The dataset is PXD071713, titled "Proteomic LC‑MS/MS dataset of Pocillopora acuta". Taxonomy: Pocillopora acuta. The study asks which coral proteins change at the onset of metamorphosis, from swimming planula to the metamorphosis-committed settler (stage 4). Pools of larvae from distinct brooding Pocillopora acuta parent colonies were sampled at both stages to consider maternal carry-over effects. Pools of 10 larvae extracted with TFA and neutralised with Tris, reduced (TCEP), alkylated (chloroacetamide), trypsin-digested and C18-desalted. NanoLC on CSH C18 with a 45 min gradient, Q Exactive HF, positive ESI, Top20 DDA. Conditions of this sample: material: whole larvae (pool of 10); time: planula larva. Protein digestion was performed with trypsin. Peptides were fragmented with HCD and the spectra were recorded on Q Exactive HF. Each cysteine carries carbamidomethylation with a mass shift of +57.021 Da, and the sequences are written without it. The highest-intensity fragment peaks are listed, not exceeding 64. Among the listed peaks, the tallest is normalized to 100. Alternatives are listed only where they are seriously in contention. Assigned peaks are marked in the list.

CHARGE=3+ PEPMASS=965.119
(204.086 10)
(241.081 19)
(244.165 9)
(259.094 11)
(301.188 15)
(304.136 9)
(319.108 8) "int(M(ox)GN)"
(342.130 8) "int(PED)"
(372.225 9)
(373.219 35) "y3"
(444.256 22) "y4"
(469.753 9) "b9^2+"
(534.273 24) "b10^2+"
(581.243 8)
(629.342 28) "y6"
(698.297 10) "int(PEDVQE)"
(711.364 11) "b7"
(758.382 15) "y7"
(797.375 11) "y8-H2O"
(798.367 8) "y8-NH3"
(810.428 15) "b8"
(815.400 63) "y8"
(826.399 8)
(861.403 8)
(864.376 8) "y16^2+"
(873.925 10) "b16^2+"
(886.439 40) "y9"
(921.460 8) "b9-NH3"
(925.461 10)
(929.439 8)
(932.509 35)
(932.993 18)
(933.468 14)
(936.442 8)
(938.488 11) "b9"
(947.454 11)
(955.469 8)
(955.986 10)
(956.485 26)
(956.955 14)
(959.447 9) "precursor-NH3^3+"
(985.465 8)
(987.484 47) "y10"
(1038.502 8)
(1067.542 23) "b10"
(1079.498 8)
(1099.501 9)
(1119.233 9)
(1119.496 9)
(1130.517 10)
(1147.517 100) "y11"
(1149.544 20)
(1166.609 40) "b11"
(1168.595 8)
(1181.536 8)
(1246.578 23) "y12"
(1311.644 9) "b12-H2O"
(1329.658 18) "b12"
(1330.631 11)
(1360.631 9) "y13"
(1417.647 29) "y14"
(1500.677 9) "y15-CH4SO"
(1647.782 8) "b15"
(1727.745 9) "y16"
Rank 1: AGIKPEDVQEVYM(ox)GNVCTAGEGQAPTR, high, 99%
Modified residues: oxidation on M13
Intensity explained: 64%
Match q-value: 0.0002
Measured neutral mass: 2892.335 Da
Stretches of unproven order: A1-D7, G22-Q23, P25-R27